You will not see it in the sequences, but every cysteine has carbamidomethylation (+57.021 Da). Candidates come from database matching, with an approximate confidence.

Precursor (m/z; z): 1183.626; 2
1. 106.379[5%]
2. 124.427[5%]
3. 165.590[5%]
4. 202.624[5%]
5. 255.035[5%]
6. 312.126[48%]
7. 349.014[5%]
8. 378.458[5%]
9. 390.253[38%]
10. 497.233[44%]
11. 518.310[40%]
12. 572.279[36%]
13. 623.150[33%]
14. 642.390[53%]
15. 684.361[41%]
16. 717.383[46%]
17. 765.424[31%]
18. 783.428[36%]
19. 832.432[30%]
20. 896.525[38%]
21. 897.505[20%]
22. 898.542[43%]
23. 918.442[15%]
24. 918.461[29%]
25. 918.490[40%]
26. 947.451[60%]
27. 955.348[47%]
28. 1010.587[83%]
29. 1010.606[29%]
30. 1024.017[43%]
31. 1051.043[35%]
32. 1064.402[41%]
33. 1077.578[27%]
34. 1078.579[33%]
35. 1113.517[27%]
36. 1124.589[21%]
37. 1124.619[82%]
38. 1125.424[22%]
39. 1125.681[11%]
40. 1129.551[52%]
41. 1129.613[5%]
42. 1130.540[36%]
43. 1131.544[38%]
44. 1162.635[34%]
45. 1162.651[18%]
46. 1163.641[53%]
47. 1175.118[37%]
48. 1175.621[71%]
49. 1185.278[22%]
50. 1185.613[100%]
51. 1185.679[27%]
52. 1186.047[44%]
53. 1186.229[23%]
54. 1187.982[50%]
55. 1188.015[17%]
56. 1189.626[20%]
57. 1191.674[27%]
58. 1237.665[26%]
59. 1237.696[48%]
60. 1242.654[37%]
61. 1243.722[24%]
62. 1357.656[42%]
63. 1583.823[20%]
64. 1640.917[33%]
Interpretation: LVGQGASAVLLDLPNSGGEAQAK[Carbamyl]K - 0.20; alternatively LVGQGASAVLLDLPNSGGEAQAKK[Carbamyl] - 0.15
Annotation (first sequence):
  684.361 b8+
  717.383 y6+
  765.424 b9-H2O+
  783.428 b9+
  918.461 y9+
  1124.619 b12+
  1129.551 y11+
  1175.118 parent-NH3++
  1175.621 parent-NH3++ isotope
  1237.696 b13+
  1357.656 y13+
  1583.823 y15+

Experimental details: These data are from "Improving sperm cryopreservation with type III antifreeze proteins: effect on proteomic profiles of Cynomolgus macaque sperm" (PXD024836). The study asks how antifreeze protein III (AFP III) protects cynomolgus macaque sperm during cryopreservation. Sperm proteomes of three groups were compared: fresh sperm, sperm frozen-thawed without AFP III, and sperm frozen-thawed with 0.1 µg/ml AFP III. Sample conditions: organism: Macaca fascicularis; material: sperm. Cleaved with trypsin. Data acquired on timsTOF Pro.